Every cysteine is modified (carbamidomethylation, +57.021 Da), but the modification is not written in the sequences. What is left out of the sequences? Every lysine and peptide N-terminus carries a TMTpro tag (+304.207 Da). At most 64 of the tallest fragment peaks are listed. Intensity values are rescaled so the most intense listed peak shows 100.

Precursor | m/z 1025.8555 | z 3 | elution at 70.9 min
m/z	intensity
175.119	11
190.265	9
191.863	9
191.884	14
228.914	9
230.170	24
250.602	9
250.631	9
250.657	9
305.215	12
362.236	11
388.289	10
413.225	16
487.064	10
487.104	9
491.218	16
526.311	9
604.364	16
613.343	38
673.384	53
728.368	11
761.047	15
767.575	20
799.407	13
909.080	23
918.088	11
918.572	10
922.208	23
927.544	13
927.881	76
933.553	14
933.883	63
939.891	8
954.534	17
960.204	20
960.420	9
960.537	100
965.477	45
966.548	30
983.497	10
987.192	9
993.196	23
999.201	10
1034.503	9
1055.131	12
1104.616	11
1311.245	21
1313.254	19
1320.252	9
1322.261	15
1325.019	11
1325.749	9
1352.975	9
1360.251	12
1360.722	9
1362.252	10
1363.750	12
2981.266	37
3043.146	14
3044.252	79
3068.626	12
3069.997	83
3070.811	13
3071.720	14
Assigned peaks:
- b4-98, 673.384
- y9-98, 965.477
- y5, 613.343
- prec-98^3+, 993.196
- y3, 413.225
- b3, 604.364
- y7, 799.407
- whole tag, 305.215
- y1, 175.119
- y6, 728.368
- b1, 362.236
- y4, 526.311
Possible identities:
1) GLES[Phospho]PLKKS[Phospho]PS[Phospho]ADSIHTR [98%]
Formula: C106[13C]21H217N28[15N]6O46P3
Mass error: +0.7 ppm
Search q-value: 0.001
Protein match: Phosphatidylinositide phosphatase SAC2 (Inpp5f, Q8CDA1)
Residues: 933-950
Species: Mus musculus
Measured neutral mass: 3074.545 Da
Order not fixed by the main ion series: L2-E3, S4-S11, H16-T17

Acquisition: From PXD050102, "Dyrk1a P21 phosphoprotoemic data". In terms of species, the sample is from Mus musculus. Sample conditions: material: whole brain; time: postnatal day 21; extract: phosphopeptide immunoaffinity enrichment. Proteolysis was carried out with trypsin. Instrument used: Orbitrap Fusion. Fragmentation used: HCD.